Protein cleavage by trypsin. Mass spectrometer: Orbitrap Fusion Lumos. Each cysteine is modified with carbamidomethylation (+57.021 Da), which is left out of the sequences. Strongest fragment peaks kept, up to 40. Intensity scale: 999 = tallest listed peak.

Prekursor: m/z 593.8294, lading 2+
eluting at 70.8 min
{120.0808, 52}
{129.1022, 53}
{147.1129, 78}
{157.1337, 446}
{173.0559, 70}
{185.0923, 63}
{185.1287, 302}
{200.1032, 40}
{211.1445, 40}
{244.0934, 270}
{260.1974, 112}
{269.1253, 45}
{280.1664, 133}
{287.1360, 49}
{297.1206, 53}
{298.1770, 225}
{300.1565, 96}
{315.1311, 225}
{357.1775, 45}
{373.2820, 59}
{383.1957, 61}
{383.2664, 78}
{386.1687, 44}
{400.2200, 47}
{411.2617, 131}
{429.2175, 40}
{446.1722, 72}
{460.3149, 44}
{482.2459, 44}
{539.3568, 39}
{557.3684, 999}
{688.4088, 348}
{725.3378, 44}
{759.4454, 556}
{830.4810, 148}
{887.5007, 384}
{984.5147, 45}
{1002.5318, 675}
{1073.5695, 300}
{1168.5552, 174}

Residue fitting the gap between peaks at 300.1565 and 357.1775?
Measured gap 57.0210 versus residue mass 57.0215: a match to glycine (G).

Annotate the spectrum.
147.1129 (y1), 260.1974 (y2), 373.2820 (y3), 460.3149 (y4), 557.3684 (y5), 688.4088 (y6), 759.4454 (y7), 830.4810 (y8), 887.5007 (y9), 1002.5318 (y10), 1073.5695 (y11), 185.1287 (b2), 300.1565 (b3), 357.1775 (b4), 129.1022 (y1-H2O), 539.3568 (y5-H2O), 984.5147 (y10-H2O), 157.1337 (a2), 173.0559 (int. DG), 185.0923 (int. PS), 200.1032 (int. GAA), 244.0934 (int. ADG), 280.1664 (int. PSI-H2O), 298.1770 (int. PSI), 315.1311 (int. ADGA), 411.2617 (int. PSII), 429.2175 (int. MPSI)

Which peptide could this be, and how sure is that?
LADGAAMPSIIK
P(correct): 0.99
Competing matches: n/a

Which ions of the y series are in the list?
y1, y2, y3, y4, y5, y6, y7, y8, y9, y10 and y11.

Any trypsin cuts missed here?
No missed sites.

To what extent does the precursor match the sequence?
Calc. m/z 593.8286, error +1.3 ppm.

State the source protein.
Malate dehydrogenase (g.14850, A0A1B6EZH5, Cuerna arida), residues 61 to 72.